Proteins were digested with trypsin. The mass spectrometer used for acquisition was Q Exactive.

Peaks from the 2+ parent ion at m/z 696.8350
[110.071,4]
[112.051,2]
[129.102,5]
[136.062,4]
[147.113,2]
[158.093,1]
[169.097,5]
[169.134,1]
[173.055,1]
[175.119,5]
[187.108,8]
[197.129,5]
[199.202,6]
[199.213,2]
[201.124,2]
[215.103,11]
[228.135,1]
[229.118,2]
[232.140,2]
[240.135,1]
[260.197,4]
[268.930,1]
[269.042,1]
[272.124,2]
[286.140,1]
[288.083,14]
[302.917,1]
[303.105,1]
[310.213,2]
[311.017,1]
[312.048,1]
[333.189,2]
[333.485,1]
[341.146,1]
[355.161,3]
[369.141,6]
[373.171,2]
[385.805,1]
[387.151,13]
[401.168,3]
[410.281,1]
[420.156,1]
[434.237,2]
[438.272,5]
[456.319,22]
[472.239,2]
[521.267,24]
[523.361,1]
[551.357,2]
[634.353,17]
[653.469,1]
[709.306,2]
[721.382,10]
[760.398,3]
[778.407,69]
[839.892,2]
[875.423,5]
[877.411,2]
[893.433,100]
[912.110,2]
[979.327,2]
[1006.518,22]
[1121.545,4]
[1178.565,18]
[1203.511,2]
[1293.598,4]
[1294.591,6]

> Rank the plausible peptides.
VDGDIDGSISTTGR [high, 99%]

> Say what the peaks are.
y1-NH3+ at 158.093, int DG at 173.055, y1+ at 175.119, a2+ at 187.108, int SI at 201.124, b2+ at 215.103, int DI at 229.118, y2+ at 232.140, b3+ at 272.124, int GDI at 286.140, int DGD at 288.083, y3+ at 333.189, b4-H2O+ at 369.141, int IDGS at 373.171, b4+ at 387.151, int DGDI at 401.168, y4+ at 434.237, y5+ at 521.267, y6+ at 634.353, y7+ at 721.382, y8-H2O+ at 760.398, y8+ at 778.407, y9-H2O+ at 875.423, y9+ at 893.433, y10+ at 1006.518, y11+ at 1121.545, y12+ at 1178.565, y13+ at 1293.598, y13+ 13C at 1294.591

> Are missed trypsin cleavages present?
None.

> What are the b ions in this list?
b2, b3 and b4.